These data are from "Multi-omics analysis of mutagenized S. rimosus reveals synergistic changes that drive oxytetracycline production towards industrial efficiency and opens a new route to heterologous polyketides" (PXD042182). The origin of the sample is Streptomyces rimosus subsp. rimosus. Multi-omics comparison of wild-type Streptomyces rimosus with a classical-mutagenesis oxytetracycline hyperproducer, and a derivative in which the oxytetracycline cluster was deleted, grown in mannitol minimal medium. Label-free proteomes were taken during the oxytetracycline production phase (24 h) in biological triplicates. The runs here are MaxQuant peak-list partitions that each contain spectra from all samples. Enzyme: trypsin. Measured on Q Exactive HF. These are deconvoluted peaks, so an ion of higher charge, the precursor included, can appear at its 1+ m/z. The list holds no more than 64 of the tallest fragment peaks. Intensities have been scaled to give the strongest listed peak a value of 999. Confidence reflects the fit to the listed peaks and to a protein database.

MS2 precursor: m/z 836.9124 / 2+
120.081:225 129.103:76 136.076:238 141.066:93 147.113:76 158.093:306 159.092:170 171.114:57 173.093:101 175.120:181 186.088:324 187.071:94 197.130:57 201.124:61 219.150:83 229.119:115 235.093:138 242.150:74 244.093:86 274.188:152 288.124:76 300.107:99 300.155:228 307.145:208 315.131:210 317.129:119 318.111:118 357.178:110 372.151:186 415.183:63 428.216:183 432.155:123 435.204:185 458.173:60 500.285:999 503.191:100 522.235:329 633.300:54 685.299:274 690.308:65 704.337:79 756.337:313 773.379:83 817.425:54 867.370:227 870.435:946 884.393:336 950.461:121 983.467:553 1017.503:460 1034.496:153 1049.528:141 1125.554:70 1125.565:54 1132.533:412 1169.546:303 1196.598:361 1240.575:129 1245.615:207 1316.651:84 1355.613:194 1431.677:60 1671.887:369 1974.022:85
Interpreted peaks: {"imm F": 120.081, "y1-NH3": 158.093, "y1": 175.120, "b3": 242.150, "y2": 274.188, "AID internal": 300.155, "b4": 357.178, "DALD internal": 415.183, "b5": 428.216, "y4": 500.285, "y7": 773.379, "y8": 870.435, "y9": 1017.503, "y10": 1132.533, "y11": 1245.615, "y12": 1316.651, "y13": 1431.677}
Putative peptide: GAIDALDFPGTDPEVR [99%]
Formula: C73H113N19O26
Precursor error: -0.1 ppm
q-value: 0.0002
Protein match: tRNA dimethylallyltransferase (miaA, A0ABY3YYZ5)
Residues: 112-127
Organism: Streptomyces rimosus
Observed mass: 1671.810 Da
Residues whose order the peaks leave open: G1-I3, G10-D12, P13-E14